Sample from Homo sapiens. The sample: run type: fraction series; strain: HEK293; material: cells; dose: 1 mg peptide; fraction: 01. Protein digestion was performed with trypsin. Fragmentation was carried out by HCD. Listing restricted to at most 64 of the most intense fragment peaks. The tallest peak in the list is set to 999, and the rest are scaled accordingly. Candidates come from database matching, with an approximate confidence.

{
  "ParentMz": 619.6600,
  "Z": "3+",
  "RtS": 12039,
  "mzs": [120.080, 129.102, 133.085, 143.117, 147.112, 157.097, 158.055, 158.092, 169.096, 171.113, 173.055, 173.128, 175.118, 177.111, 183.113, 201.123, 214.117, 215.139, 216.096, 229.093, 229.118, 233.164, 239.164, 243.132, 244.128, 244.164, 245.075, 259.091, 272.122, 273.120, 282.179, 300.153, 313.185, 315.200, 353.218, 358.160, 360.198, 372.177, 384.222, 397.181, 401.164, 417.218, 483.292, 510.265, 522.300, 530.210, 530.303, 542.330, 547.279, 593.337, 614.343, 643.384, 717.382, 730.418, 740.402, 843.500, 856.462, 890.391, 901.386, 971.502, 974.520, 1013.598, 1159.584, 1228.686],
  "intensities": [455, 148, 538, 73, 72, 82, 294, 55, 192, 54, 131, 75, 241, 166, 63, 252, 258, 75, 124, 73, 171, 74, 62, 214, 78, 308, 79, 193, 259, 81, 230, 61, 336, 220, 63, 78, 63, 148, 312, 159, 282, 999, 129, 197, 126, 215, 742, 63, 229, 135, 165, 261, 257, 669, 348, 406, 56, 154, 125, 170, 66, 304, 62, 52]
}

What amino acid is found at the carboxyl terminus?
Arginine [R].

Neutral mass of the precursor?
1855.958 Da, the result of (m/z minus 1.00728) times 3.

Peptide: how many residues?
Its length is 17 residues.

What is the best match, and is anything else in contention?
[Carbamyl]-DIEEVSQGLLSLLGANR
How sure: 99%

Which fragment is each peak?
417.218 → y4
530.303 → y5
730.418 → y7
843.500 → y8
1013.598 → y10
401.164 → b3
643.384 → y6
272.122 → b2
175.118 → y1
530.210 → b4
372.177 → internal IEE
901.386 → b8
273.120 → internal SQG
244.128 → a2
358.160 → internal EEV
360.198 → y3
158.092 → y1-NH3
1228.686 → y12

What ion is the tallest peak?
The ion observed at m/z 417.218 is y4. It represents the last 4 residues (GANR), charge 1+.